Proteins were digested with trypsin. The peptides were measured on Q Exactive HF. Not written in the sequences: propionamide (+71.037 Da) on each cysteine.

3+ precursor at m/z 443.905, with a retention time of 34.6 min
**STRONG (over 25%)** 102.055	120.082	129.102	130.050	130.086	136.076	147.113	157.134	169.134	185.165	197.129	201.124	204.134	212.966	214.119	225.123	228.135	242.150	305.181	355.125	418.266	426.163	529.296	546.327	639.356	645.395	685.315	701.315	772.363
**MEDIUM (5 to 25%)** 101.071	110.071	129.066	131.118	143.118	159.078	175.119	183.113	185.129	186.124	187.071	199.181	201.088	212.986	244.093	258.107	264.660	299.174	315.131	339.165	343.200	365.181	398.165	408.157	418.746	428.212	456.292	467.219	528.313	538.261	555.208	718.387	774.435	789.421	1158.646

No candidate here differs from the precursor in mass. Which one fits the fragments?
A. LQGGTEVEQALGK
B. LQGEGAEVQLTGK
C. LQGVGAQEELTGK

B
A count of matched b and y ions gives 4 for A, 11 for B and 6 for C.

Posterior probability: 0.99
Annotated peaks:
| m/z | ion |
|---|---|
| 101.071 | immonium Q |
| 102.055 | immonium E |
| 129.066 | int GA |
| 129.102 | y1-H2O |
| 130.086 | y1-NH3 |
| 147.113 | y1 |
| 159.078 | int TG |
| 186.124 | y2-H2O |
| 187.071 | int GE |
| 201.088 | int AE |
| 201.124 | y4-NH3(2+) |
| 204.134 | y2 |
| 225.123 | b2-NH3 |
| 228.135 | int VQ |
| 242.150 | b2 |
| 244.093 | int GEG |
| 258.107 | int EGA |
| 264.660 | y5-H2O(2+) |
| 299.174 | b3 |
| 305.181 | y3 |
| 315.131 | int QGE |
| 343.200 | int QLT |
| 418.266 | y4 |
| 428.212 | b4 |
| 467.219 | b5-H2O |
| 528.313 | y5-H2O |
| 529.296 | y5-NH3 |
| 538.261 | b6-H2O |
| 546.327 | y5 |
| 645.395 | y6 |
| 685.315 | b7 |
| 774.435 | y7 |